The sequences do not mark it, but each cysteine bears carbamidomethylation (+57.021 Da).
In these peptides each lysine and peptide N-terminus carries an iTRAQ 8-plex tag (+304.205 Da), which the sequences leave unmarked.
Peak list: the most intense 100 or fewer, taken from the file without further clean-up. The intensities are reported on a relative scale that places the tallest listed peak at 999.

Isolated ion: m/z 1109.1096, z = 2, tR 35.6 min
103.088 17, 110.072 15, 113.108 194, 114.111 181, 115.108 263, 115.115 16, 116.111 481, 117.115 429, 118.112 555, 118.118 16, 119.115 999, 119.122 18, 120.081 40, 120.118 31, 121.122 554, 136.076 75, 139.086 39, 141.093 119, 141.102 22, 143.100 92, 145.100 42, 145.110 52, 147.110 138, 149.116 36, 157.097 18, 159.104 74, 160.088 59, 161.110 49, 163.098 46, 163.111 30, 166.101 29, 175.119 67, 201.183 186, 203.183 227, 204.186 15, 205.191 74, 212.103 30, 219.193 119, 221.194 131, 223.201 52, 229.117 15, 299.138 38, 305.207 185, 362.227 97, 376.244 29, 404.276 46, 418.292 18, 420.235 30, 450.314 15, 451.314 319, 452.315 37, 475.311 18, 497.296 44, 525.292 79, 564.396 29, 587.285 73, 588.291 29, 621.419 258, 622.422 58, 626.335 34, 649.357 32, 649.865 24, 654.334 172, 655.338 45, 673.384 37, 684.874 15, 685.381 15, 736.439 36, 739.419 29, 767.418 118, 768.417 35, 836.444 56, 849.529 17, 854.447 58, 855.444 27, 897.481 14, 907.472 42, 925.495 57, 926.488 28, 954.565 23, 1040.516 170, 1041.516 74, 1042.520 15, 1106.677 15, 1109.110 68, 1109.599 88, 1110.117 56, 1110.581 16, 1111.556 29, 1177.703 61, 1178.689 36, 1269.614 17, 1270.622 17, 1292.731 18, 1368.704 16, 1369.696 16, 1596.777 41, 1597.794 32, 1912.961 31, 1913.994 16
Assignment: GYQ(+0.98)LSAN(+0.98)ASAVLDGIK, 99%
Modifications: deamidation on Q3 and deamidation on N7; Molecular formula: C84[13C]14H161N23[15N]2O32; Theoretical neutral mass: 2216.2150 Da; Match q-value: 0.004; Taxon: Microcystis aeruginosa; Observed mass: 2216.205 Da; Residues whose order the peaks leave open: S9-A10
Explained peaks:
ion	m/z
tag reporter	113.11
tag reporter	114.11
tag reporter	115.11
tag reporter	115.12
tag reporter	116.11
tag reporter	117.12
tag reporter	118.11
tag reporter	118.12
tag reporter	119.12
tag reporter	119.12
tag reporter	120.12
tag reporter	121.12
imm. Y	136.08
internal LD	229.12
tag ion	305.21
b1	362.23
y1	451.31
y1 isotope	452.32
a2	497.30
b2	525.29
y2	564.40
y3	621.42
y3 isotope	622.42
a3	626.34
b3	654.33
b3 isotope	655.34
y11-H2O(2+)	673.38
y4	736.44
a4	739.42
b4	767.42
b4 isotope	768.42
b5-H2O	836.44
y5	849.53
b5	854.45
b5 isotope	855.44
b6-H2O	907.47
b6	925.50
b7	1040.52
b7 isotope	1041.52
b7 2nd isotope	1042.52
y8	1106.68
precursor(2+)	1109.11
b8	1111.56
y9	1177.70
b10	1269.61
b10 isotope	1270.62
y10	1292.73
b11	1368.70
b11 isotope	1369.70
b13	1596.78
b13 isotope	1597.79

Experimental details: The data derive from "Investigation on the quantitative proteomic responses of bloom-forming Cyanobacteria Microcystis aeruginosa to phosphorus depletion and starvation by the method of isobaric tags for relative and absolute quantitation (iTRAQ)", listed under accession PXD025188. This one is from Microcystis aeruginosa. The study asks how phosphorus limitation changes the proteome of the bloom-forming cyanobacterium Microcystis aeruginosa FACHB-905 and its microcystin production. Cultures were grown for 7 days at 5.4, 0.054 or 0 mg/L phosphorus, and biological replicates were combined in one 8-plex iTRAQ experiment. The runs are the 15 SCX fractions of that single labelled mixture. Experimental condition: strain: FACHB-905; material: cells; medium: BG-11 with varied phosphorus; time: 7 days; mixed conditions: phosphorus 5.4 mg/L (2 replicates), 0.054 mg/L (3 replicates), 0 mg/L (3 replicates); fraction: SCX fraction 9. Peptides were generated by digestion with trypsin. Acquisition: HCD on Q Exactive HF.